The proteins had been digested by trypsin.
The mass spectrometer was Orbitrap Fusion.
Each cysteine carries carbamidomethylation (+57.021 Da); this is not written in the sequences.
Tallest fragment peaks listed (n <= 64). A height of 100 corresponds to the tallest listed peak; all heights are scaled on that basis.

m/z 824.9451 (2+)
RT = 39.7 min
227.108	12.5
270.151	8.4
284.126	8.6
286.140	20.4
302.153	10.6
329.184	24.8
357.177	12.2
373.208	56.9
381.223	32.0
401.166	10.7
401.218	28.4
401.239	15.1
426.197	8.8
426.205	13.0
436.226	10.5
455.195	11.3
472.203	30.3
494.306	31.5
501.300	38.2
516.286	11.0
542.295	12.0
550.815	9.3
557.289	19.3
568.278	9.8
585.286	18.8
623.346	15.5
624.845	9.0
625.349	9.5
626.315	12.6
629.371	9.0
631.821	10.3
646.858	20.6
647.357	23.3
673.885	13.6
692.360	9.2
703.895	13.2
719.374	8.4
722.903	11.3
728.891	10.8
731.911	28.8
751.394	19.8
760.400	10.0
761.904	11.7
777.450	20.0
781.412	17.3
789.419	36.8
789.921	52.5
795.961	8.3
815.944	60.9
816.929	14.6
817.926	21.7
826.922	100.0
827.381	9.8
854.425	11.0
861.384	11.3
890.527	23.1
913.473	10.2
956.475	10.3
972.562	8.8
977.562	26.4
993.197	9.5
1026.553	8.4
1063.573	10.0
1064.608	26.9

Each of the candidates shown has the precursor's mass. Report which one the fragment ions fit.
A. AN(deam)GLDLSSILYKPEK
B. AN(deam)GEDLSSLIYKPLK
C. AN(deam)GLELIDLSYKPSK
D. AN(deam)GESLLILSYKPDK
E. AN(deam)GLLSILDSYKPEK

A (AN(deam)GLDLSSILYKPEK). Matches (b and y ions) = 12 for A, 2 for B, 4 for C, 2 for D and 8 for E.

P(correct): 0.98
Peak assignments: prec-18(2+) 815.944, y(3) 373.208, y(14)(2+) isotope 789.921, y(4) 501.300, y(14)(2+) 789.419, b(5) 472.203, y(13)(2+) 731.911, y(9) 1064.608, y(8) 977.562, a(4) 329.184, y(11)(2+) isotope 647.357, y(7) 890.527, y(11)(2+) 646.858, int(N(deam)GL) 286.140, y(6) 777.450, a(6) 557.289, b(6) 585.286, int(LSSI) 401.239, b(4) 357.177, y(13)-18(2+) 722.903, b(9)-18 854.425, int(N(deam)GLD) 401.166